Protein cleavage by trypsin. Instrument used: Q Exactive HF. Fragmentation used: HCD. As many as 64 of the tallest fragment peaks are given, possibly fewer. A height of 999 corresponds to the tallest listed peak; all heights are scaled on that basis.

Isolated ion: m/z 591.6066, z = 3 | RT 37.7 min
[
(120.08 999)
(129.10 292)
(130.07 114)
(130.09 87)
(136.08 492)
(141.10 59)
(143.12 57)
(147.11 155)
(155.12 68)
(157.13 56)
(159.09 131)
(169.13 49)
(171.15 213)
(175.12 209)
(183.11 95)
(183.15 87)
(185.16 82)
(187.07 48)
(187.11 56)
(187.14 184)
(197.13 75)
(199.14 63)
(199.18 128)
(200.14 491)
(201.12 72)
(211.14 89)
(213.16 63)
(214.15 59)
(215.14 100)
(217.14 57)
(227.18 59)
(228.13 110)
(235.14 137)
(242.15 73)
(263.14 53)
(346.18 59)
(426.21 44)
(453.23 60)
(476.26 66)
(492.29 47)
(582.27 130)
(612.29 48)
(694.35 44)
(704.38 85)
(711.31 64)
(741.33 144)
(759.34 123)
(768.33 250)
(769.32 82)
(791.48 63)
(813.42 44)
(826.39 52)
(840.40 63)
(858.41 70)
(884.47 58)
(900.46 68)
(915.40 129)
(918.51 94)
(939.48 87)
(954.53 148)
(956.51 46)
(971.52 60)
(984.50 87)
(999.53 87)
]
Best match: ETGRWEVFGEEMFR, probability 99%
Mods: none | Elemental formula: C79H113N21O24S | Theoretical neutral mass: 1771.7988 Da | Precursor mass error: -0.5 ppm | Neutral mass: 1771.798 Da | Residues whose order the peaks leave open: E1-E6, M12-F13
Annotated peaks: 175.12 [y1], 453.23 [y3], 582.27 [y4], 711.31 [y5], 768.33 [y6], 915.40 [y7], 759.34 [b6], 858.41 [b7], 426.21 [b4-H2O], 612.29 [b5-H2O], 741.33 [b6-H2O], 840.40 [b7-H2O], 120.08 [imm F], 159.09 [imm W]